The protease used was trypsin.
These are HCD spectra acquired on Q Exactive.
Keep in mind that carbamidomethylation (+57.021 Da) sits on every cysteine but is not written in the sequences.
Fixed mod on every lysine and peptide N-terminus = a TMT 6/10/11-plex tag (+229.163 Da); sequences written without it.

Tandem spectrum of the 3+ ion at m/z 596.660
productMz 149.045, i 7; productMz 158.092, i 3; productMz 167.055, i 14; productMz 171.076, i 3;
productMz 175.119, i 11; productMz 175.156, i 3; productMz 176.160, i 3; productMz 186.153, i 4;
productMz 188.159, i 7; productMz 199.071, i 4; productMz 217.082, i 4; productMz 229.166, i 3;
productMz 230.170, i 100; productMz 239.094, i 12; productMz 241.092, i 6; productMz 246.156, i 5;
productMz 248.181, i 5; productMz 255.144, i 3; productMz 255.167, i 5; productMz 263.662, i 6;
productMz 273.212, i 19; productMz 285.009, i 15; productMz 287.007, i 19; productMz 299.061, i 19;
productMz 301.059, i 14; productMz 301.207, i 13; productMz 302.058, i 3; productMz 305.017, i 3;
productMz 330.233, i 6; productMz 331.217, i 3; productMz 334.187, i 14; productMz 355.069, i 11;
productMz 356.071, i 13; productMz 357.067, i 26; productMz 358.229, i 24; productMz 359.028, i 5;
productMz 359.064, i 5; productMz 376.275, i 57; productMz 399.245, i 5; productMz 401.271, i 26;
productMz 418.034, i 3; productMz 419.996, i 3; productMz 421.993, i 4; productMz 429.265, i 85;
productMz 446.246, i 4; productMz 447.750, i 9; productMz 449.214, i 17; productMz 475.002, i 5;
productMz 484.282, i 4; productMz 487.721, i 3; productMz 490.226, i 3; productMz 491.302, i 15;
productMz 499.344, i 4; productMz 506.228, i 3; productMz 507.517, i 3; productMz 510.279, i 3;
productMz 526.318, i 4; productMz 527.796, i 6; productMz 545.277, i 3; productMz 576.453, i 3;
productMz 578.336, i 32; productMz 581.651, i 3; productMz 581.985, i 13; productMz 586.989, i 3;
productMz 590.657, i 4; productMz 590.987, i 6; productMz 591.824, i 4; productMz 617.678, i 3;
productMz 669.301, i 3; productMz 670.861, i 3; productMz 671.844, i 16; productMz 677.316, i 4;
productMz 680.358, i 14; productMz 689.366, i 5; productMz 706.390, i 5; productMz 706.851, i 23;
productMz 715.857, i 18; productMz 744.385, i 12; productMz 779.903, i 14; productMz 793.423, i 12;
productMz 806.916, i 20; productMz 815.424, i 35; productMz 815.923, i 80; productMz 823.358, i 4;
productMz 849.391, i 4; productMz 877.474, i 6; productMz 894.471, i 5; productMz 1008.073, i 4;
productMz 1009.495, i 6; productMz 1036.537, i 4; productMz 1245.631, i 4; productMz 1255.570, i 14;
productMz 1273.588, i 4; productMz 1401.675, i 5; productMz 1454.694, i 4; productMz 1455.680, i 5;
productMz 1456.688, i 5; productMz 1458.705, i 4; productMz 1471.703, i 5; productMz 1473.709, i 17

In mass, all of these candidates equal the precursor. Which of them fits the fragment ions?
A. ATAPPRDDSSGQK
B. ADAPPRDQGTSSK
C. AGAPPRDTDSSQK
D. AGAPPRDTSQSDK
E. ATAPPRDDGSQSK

AGAPPRDTSQSDK, option D. Count of matched b and y ions: 4 for A, 4 for B, 12 for C, 16 for D and 4 for E.

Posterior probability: 0.99
Annotation:
| m/z | ion |
|---|---|
| 230.170 | cleaved tag |
| 246.156 | y2 2+ |
| 273.212 | a1 |
| 301.207 | b1 |
| 330.233 | a2 |
| 358.229 | b2 |
| 376.275 | y1 |
| 401.271 | a3 |
| 429.265 | b3 |
| 447.750 | b7 2+ |
| 491.302 | y2 |
| 526.318 | b4 |
| 578.336 | y3 |
| 590.657 | p-H2O 3+ |
| 590.987 | p-NH3 3+ |
| 671.844 | y10-NH3 2+ |
| 680.358 | y10 2+ |
| 689.366 | y4-NH3 |
| 706.390 | y4 |
| 706.851 | b12 2+ |
| 744.385 | y12 2+ |
| 793.423 | y5 |
| 877.474 | b7-NH3 |
| 894.471 | y6 |
| 1009.495 | y7 |
| 1245.631 | y9-NH3 |